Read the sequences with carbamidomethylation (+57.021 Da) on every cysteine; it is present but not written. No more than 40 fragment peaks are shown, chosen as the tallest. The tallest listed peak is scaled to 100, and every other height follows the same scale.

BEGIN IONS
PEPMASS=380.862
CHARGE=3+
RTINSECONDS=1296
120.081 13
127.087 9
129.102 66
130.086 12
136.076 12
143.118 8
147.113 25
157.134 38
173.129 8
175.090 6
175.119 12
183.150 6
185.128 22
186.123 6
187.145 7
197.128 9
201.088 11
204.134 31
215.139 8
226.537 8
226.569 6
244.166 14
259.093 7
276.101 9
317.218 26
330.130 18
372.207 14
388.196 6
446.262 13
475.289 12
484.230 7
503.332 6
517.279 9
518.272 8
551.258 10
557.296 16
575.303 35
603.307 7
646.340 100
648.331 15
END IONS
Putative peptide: M[+15.9949]GFNSLEAKK - tentative
Observed mass: 1139.564 Da
Peak annotations:
147.113,y1
475.289,y4
129.102,y1-H2O
130.086,y1-NH3
120.081,F immonium

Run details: The sample under study is from Fervidobacterium pennivorans DSM 9078. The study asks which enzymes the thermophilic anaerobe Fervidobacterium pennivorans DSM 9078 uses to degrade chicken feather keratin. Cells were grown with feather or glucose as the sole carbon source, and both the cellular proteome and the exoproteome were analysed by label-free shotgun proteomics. Sample conditions: strain: DSM 9078; genome: CP003260. The peptides result from digestion with trypsin. The instrument used was Orbitrap Exploris 480.